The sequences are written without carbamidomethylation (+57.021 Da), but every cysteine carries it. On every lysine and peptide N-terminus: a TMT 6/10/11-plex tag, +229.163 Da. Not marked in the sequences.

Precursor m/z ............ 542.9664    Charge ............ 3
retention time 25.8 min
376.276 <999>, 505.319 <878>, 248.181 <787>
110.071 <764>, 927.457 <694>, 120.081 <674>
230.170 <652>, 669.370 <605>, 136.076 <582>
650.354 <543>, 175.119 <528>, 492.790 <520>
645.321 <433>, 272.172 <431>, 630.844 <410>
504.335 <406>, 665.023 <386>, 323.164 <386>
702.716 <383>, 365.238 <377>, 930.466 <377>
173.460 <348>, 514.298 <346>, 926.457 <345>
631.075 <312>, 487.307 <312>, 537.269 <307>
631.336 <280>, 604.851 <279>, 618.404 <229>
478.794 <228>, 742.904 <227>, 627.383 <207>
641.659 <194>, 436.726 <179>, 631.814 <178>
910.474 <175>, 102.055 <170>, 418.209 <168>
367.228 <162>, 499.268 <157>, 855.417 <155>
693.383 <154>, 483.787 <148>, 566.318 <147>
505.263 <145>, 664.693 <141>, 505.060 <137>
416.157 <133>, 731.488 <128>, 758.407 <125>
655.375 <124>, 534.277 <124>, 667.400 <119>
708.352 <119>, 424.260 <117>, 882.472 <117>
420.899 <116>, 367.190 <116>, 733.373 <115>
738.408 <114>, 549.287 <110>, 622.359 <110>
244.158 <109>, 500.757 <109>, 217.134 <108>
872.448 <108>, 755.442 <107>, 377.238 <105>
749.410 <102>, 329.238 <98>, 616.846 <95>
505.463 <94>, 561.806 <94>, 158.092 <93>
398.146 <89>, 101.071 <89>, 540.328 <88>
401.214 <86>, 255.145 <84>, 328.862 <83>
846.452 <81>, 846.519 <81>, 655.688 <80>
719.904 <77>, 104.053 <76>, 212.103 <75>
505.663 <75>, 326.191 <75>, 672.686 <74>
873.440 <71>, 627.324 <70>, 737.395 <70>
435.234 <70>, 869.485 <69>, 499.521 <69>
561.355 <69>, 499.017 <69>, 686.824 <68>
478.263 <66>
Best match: HYDLNQLLEPR
Certainty: confident, 99%
Lower-ranked matches: none
Mods: only the fixed ones
Elemental formula: C70[13C]4H116N19[15N]O21
Calculated mass: 1625.8728 Da
Mass error: +2.8 ppm
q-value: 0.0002
From protein: Nuclear pore complex protein Nup98-Nup96 (NUP98, P52948)
Location: 1503-1513
Observed mass: 1625.877 Da
Residues the ladder does not order: Y2-D3
Annotation: 101.071 -> immonium Q | 102.055 -> immonium E | 110.071 -> immonium H | 136.076 -> immonium Y | 158.092 -> y1-NH3 | 175.119 -> y1 | 230.170 -> intact tag | 255.145 -> y2-NH3 | 272.172 -> y2 | 323.164 -> b3++ | 367.228 -> b1 | 401.214 -> y3 | 436.726 -> b5++ | 500.757 -> b6++ | 514.298 -> y4 | 627.383 -> y5 | 645.321 -> b3 | 755.442 -> y6 | 758.407 -> b4 | 855.417 -> b5-NH3 | 869.485 -> y7 | 872.448 -> b5

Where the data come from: Taxonomy: Homo sapiens. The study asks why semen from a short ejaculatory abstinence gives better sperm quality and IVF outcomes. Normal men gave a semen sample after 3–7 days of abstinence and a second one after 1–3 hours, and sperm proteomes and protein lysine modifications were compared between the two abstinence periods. Experimental condition: material: sperm from semen; clinical group: normal. enzyme=trypsin. For these measurements the instrument was Orbitrap Fusion and fragmentation was done by HCD.